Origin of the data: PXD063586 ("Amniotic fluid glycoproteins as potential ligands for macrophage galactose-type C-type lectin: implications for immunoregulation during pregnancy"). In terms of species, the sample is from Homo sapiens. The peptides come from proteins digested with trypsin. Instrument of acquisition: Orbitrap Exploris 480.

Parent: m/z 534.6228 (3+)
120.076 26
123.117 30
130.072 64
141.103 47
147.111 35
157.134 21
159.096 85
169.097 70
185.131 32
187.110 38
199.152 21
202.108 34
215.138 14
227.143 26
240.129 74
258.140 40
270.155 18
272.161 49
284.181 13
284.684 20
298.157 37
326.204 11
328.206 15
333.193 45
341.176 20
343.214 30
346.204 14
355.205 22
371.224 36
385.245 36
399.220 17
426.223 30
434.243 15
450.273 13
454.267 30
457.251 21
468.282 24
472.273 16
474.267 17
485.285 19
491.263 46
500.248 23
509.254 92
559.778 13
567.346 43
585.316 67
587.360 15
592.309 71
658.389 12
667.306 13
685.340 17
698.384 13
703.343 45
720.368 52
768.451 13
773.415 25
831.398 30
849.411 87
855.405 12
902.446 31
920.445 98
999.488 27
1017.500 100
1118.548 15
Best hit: VSALLTPAEQTGTWK (prob. 0.99)
Modified residues: none
Chemical formula: C72H116N18O23
Theoretical neutral mass: 1600.8461 Da
Precursor error: +0.3 ppm
Backbone bonds with an ion: 11 of 14
From protein: Apolipoprotein B-100 (APOB, P04114)
Protein positions: 1968-1982
Taxon: Homo sapiens
Neutral mass: 1600.847 Da
Assignments: 147.111 [y1], 333.193 [y2], 434.243 [y3], 491.263 [y4], 592.309 [y5], 720.368 [y6], 849.411 [y7], 920.445 [y8], 1017.500 [y9], 509.254 [y9^2], 1118.548 [y10], 559.778 [y10^2], 187.110 [b2], 703.343 [y6-NH3], 831.398 [y7-H2O], 902.446 [y8-H2O], 999.488 [y9-H2O], 500.248 [y9-H2O^2], 169.097 [b2-H2O], 567.346 [b6-H2O], 215.138 [LT internal], 272.161 [SAL internal], 385.245 [SALL internal]
Likely interfering peptide: NKLNDLEDALQQAK/3 at m/z 533.95, with 474.267 [y4], 658.389 [y6], 698.384 [b6], 773.415 [y7]